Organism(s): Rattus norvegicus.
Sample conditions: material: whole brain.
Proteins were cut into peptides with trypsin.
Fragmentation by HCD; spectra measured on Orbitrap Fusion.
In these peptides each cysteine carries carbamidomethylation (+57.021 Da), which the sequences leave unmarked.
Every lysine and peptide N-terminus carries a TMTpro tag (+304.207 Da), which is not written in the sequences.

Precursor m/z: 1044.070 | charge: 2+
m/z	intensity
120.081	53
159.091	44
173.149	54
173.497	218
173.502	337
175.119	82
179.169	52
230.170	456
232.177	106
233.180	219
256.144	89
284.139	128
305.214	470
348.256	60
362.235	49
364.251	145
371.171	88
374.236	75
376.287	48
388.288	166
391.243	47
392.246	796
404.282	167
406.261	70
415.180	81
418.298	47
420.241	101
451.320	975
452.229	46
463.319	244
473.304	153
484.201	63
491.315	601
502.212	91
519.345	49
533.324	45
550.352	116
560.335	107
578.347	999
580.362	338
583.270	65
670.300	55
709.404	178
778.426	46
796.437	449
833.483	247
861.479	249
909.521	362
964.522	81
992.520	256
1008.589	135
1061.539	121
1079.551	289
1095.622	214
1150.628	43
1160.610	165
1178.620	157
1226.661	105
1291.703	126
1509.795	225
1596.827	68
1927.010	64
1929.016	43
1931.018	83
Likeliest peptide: SVSPWMSVLSEEK
Conf.: 99%
PTMs: only the fixed ones | Formula: C81[13C]14H153N17[15N]4O28S | Theoretical neutral mass: 2086.1266 Da | Intensity explained: 75% | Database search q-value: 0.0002 | Source protein: Neuronal vesicle trafficking-associated protein 1 (Nsg1, P02683) | Location: 160-172 | Observed mass: 2086.125 Da
Fragment ions: 451.320 = y1, 580.362 = y2, 709.404 = y3, 796.437 = y4, 909.521 = y5, 1008.589 = y6, 1095.622 = y7, 1226.661 = y8, 1509.795 = y10, 1596.827 = y11, 392.246 = b1, 491.315 = b2, 578.347 = b3, 861.479 = b5, 992.520 = b6, 1079.551 = b7, 1178.620 = b8, 1291.703 = b9, 778.426 = y4-H2O, 473.304 = b2-H2O, 560.335 = b3-H2O, 1061.539 = b7-H2O, 1160.610 = b8-H2O, 364.251 = a1, 463.319 = a2, 550.352 = a3, 833.483 = a5, 964.522 = a6, 1150.628 = a8, 256.144 = internal-PW-CO, 284.139 = internal-PW, 371.171 = internal-SPW, 415.180 = internal-PWM, 502.212 = internal-SPWM, 159.091 = W immonium, 305.214 = tag ion